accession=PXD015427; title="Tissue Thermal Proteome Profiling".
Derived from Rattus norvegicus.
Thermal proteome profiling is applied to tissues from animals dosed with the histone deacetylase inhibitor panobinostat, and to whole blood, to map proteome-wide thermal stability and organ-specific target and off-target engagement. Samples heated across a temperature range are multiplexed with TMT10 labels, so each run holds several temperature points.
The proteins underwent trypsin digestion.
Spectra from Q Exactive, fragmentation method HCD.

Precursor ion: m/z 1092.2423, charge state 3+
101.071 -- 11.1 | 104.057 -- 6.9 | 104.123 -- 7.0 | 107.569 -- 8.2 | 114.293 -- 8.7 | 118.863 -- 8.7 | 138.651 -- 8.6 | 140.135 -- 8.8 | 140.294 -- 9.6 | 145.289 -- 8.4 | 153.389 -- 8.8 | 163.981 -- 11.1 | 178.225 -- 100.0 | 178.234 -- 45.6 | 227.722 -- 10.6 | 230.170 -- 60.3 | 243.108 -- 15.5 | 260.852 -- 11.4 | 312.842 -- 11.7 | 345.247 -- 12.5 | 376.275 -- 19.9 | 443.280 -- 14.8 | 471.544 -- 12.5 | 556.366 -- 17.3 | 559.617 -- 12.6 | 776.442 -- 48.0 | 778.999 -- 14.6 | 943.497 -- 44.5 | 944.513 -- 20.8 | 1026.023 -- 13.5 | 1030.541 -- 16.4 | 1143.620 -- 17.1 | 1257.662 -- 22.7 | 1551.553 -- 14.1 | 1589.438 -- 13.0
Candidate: [TMT6plex]-VGGLQGSDSLNIQQNQTSGGSLQGSQQK[TMT6plex] 90%
PTMs: a TMT 6/10/11-plex tag on the N-terminus and a TMT 6/10/11-plex tag on K28
Molecular formula: C129[13C]8H230N40[15N]2O50
Explained intensity: 40%
Bond coverage: 8 of 27
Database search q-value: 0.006
Protein: Transcription factor Sp1 (Sp1, Q01714)
Location: 360-387
Neutral mass: 3273.705 Da
Residues the ladder does not order: V1-G3, Q5-D8, I12-Q23, G24-Q27
Ion assignments:
Imm-Q 101.071
whole tag 230.170
y1 376.275
b3 443.280
b4 556.366
y5 776.442
b8 943.497
b9 1030.541
b10 1143.620
b11 1257.662